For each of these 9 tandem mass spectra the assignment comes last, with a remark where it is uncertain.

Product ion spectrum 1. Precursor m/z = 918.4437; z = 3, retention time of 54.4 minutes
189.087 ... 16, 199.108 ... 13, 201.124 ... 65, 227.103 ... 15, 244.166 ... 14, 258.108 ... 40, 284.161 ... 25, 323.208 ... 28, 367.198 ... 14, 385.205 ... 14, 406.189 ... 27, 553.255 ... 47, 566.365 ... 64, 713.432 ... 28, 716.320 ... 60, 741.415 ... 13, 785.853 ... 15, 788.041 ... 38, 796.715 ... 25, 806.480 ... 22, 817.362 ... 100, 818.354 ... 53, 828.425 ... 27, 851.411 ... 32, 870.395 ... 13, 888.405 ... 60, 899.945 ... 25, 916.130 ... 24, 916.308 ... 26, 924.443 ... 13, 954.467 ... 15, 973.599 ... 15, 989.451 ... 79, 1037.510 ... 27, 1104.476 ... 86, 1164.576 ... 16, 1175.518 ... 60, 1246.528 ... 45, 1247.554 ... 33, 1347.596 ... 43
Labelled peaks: no ion series assigned
Proposed peptide: none found

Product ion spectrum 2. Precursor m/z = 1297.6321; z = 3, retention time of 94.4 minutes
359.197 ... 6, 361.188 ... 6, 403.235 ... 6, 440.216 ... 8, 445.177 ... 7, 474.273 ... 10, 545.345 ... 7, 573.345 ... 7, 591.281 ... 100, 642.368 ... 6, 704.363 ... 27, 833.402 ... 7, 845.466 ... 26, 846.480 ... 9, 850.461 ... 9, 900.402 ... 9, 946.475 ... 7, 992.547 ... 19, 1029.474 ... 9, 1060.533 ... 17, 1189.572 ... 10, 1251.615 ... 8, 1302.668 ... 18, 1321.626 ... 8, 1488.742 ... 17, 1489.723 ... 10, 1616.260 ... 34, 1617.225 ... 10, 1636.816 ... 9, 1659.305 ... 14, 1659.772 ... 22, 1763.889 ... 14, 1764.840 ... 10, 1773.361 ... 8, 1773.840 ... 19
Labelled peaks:
y5	591.281
y6	704.363
y7	833.402
y8	946.475
y11	1302.668
y13	1488.742
y28++	1616.260
y29++	1659.772
y32++	1773.361
b4	403.235
b6	573.345
b11	1060.533
b12	1189.572
b32++	1764.840
b7-H2O	642.368
a6	545.345
internal FVGG	361.188
internal PMDT	445.177
Proposed peptide: VFVGGLSPDTSEEQ[Deamidated]IKEYFGAFGEIENIELPMDTK
Estimated confidence: long shot, 35%
Other candidates: VFVGGLSPDTSEEQIKEYFGAFGEIENIELPMDTK selected as M+1 (long shot, 15%)

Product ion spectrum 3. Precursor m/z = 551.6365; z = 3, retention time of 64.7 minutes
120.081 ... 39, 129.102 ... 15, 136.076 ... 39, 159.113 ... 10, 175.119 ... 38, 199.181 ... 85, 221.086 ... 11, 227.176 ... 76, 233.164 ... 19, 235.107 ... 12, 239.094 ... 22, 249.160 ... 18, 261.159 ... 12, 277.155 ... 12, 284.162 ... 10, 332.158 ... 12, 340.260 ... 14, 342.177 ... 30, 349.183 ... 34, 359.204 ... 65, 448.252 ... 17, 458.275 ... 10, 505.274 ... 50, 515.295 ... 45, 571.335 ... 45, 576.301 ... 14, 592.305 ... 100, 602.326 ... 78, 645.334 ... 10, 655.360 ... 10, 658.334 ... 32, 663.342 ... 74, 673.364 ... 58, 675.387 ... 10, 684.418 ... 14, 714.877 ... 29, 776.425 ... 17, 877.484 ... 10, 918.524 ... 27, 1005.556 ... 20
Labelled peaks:
y1	175.119
y3	349.183
y4	448.252
y5	505.274
y6	592.305
y7	663.342
b2	227.176
b3	340.260
b7	776.425
y3-NH3	332.158
y7-H2O	645.334
a2	199.181
internal IY-CO	249.160
internal IY	277.155
imm. Y	136.076
Proposed peptide: LLIYSAS[Formyl]TLASGVSSR
Estimated confidence: toss-up, 40%
Other candidates: LLIYS[Formyl]ASTLASGVSSR (toss-up, 40%); LLIYSAST[Formyl]LASGVSSR (long shot, 10%)

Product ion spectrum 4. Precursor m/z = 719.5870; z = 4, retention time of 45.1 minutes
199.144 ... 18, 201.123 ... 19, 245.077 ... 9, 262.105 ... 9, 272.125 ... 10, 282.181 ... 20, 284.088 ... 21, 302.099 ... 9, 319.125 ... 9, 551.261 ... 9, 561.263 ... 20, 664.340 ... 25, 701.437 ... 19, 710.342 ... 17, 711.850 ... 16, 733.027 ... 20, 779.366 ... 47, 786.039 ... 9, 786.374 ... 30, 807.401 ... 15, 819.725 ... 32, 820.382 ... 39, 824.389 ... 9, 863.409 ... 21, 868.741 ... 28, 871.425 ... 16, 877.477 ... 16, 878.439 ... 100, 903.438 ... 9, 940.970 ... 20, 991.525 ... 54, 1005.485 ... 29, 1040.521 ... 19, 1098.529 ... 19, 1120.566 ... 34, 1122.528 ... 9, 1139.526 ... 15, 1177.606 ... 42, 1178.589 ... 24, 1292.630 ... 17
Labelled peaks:
y7	877.477
y8	1040.521
y9	1177.606
y14++	871.425
y16++	1005.485
y18++	1098.529
y19+++	786.039
y20+++	819.725
y21+++	868.741
b3	272.125
Proposed peptide: GDVFTC[Carbamidomethyl]SVMHEALHNHYTQK[Carboxymethyl]SISR
Estimated confidence: long shot, 35%

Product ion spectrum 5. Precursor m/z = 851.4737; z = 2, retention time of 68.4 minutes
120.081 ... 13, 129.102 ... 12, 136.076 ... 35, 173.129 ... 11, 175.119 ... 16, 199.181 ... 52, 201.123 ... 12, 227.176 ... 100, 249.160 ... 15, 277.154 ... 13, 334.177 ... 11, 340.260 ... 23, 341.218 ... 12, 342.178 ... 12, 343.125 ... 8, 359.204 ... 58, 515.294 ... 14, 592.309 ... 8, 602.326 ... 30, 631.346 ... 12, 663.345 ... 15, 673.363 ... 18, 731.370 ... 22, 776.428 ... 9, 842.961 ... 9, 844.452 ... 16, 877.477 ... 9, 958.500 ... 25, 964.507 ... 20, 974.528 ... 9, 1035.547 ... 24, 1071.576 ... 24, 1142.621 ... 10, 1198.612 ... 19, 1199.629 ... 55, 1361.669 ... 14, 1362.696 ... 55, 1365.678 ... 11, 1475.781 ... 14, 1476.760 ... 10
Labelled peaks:
y1	175.119
y3	359.204
y5	515.294
y6	602.326
y7	731.370
y8	844.452
y12	1199.629
y13	1362.696
y14	1475.781
b2	227.176
b3	340.260
y3-NH3	342.178
a2	199.181
parent-NH3++	842.961
internal SL-CO	173.129
internal SL	201.123
internal IY-CO	249.160
internal IY	277.154
imm. Y	136.076
Proposed peptide: LLIYKAS[Dehydrated]SLESGVPSR
Estimated confidence: toss-up, 40%
Other candidates: LLIYKASS[Dehydrated]LESGVPSR (toss-up, 40%)

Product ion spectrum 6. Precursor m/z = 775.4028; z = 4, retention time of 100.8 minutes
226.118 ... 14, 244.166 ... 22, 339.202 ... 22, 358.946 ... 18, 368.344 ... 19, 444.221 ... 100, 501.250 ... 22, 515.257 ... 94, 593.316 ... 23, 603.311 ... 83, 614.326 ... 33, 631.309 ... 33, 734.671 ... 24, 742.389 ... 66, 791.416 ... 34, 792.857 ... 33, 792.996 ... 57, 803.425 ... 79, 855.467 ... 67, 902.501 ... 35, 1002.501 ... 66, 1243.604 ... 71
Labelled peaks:
y4	444.221
y5	515.257
y6	614.326
y7	742.389
y8	855.467
y11	1243.604
y14++	791.416
b6	631.309
internal PQ	226.118
internal PQL	339.202
Proposed peptide: M[Oxidation]ALDALLQEIALSEPQLC[Carbamidomethyl]EVLQVAGPDR selected as M+3
Estimated confidence: very likely, 90%

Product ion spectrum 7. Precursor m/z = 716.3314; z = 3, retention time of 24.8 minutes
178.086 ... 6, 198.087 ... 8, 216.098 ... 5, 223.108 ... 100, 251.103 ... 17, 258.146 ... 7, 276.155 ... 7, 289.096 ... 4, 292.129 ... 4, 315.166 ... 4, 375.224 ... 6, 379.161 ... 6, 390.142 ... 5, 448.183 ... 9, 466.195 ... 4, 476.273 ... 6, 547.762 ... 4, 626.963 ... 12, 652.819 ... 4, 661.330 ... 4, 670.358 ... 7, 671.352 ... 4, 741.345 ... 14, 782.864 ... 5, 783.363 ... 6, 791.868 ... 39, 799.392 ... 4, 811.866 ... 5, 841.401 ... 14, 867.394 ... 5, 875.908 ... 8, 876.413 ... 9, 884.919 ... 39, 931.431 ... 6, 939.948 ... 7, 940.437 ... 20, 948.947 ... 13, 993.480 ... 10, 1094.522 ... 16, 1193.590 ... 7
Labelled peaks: no ion series assigned
Proposed peptide: unidentified

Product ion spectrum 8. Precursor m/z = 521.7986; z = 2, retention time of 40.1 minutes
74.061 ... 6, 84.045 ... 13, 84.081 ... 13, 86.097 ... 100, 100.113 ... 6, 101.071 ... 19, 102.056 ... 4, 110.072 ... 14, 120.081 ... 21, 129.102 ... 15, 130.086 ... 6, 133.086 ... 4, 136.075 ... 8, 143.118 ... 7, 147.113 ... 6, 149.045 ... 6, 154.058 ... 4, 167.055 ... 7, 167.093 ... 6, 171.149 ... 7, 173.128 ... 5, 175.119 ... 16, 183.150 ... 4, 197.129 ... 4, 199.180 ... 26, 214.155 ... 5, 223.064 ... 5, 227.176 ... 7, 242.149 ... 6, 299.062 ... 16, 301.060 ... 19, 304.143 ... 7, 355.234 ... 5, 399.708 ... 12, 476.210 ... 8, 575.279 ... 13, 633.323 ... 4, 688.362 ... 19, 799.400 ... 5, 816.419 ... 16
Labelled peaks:
y1	175.119
y3	476.210
y4	575.279
y5	688.362
y6	816.419
b2	227.176
b3	355.234
y6-NH3	799.400
y6-H2O++	399.708
a2	199.180
internal LQ-CO	214.155
internal LQ	242.149
imm. Q-NH3	84.045
imm. L/I	86.097
imm. Q	101.071
Proposed peptide: LLQLVE[Carbamidomethyl]DR
Estimated confidence: toss-up, 40%
Other candidates: LLQLVED[Carbamidomethyl]R (long shot, 35%)

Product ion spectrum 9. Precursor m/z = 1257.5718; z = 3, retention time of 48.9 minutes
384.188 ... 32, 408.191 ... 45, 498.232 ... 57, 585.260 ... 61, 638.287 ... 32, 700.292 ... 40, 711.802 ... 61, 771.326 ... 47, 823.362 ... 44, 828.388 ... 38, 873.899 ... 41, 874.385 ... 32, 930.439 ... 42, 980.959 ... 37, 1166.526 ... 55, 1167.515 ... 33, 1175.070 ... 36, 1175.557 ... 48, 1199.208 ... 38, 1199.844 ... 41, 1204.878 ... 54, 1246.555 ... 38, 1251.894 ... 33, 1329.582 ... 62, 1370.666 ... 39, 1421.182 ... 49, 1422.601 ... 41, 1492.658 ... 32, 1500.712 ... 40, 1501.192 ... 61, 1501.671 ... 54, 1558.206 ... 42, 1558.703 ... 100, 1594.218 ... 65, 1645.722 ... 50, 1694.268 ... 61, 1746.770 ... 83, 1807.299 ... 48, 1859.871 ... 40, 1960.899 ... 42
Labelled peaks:
y3	408.191
y5	700.292
y6	828.388
y9	1166.526
y10	1329.582
y12	1558.703
y13	1645.722
y13++	823.362
y14	1746.770
y14++	873.899
y15	1859.871
y15++	930.439
y16	1960.899
y16++	980.959
y20++	1175.070
y25++	1500.712
y26++	1558.206
y29++	1694.268
y31+++	1204.878
b3	384.188
b4	498.232
b5	585.260
b7	771.326
b12	1422.601
b6-H2O	638.287
parent-NH3+++	1251.894
Proposed peptide: [Carbamidomethyl]-TPQNSADC[Carbamidomethyl]TYNLSSTLTLTSTQYNSHKEYTC[Carbamidomethyl]K
Estimated confidence: likely, 70%

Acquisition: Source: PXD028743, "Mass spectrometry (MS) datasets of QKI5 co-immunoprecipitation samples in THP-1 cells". Sample origin: Homo sapiens. Co-immunoprecipitation of the RNA-binding protein QKI5 from nuclear lysates of THP-1 monocytic leukemia cells, followed by LC-MS/MS, to identify QKI5-interacting proteins. QKI5 pull-downs are compared with an IgG control pull-down. The sample: strain: THP-1; material: nuclear lysate; treatment: anti-QKI5 immunoprecipitation. Proteins were proteolysed with trypsin. Precursors were fragmented using HCD; instrument: Q Exactive.